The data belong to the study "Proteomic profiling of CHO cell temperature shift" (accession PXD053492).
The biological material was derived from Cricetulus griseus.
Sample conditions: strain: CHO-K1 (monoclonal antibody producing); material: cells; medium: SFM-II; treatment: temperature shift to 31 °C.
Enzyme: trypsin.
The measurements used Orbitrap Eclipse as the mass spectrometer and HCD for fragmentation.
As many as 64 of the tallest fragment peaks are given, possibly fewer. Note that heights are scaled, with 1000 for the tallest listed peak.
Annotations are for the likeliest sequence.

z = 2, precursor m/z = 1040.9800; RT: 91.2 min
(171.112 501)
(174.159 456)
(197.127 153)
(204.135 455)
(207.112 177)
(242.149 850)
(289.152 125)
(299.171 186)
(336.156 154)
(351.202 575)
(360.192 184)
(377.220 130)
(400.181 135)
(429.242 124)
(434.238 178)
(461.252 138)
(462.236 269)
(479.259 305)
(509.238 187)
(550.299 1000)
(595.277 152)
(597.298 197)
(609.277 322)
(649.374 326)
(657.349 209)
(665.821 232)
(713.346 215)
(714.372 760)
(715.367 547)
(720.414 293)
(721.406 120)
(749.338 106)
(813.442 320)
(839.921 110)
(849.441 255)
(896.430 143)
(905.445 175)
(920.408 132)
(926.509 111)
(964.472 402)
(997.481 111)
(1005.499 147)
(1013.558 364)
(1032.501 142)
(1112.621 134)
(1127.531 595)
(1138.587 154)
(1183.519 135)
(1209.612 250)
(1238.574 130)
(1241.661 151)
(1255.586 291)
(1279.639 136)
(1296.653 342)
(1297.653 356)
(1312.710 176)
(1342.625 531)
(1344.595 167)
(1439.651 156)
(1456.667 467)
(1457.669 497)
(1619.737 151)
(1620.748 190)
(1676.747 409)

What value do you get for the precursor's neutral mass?
Applying (m/z − 1.00728) × 2 yields 2079.945 Da.

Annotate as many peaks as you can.
- 171.112: b2
- 204.135: y2
- 242.149: b3
- 299.171: internal VAQ
- 351.202: y3
- 434.238: a5
- 461.252: y4-18
- 462.236: b5
- 479.259: y4
- 550.299: y5
- 649.374: y6
- 720.414: y7
- 849.441: y8
- 920.408: y16^2
- 964.472: y9
- 1127.531: y10
- 1238.574: y11-17
- 1255.586: y11
- 1342.625: y12
- 1439.651: y13-17
- 1456.667: y13
- 1457.669: y13 iso1
- 1619.737: y14
- 1620.748: y14 iso1
- 1676.747: y15

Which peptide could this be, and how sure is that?
GLAYGYNSQYDEAVAQFGK
Confidence in the match: 99%

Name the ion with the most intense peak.
m/z 550.299, ion y5, the last 5 residues (AQFGK), charge 1+.

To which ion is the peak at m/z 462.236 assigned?
m/z 462.236, ion b5, the first 5 residues (GLAYG), charge 1+.